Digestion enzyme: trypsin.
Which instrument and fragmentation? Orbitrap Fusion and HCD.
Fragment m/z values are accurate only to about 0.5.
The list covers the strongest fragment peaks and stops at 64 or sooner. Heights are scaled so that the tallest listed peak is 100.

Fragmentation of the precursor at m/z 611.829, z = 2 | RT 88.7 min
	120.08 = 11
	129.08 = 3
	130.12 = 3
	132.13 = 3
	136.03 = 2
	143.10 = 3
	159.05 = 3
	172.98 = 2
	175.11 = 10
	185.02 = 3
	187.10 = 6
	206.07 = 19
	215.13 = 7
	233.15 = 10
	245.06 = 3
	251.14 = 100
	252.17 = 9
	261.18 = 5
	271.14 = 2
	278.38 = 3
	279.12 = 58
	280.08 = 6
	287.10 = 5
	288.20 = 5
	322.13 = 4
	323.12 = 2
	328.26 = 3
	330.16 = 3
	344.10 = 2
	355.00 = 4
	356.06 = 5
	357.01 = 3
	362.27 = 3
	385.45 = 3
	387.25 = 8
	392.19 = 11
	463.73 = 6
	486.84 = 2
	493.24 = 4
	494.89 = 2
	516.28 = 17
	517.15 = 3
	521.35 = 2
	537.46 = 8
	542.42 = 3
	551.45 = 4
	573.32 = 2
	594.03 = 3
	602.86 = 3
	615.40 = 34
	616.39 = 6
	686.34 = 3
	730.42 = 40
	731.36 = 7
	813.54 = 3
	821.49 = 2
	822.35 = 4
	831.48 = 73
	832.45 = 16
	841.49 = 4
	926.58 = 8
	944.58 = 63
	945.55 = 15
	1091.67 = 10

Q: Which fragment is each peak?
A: a2 = 251.14; y7 = 831.48; y8 = 944.58; b2 = 279.12; y6 = 730.42; y5 = 615.40; y4 = 516.28; y7 isotope = 832.45; y8 isotope = 945.55; imm. F = 120.08; b3 = 392.19; y1 = 175.11; y9 = 1091.67; y9-H2O(2+) = 537.46; y8-H2O = 926.58; y3 = 387.25; y6 isotope = 731.36; y5 isotope = 616.39; b2-H2O = 261.18; y2 = 288.20; b4 = 493.24; y4 isotope = 517.15; precursor-H2O(2+) = 602.86; y7-H2O = 813.54; y2-NH3 = 271.14

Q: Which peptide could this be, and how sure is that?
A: MFLTDVEVLR
Probability: 0.99

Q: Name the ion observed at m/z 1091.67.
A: It is y9 at m/z 1091.67: the last 9 residues (FLTDVEVLR), charge 1+.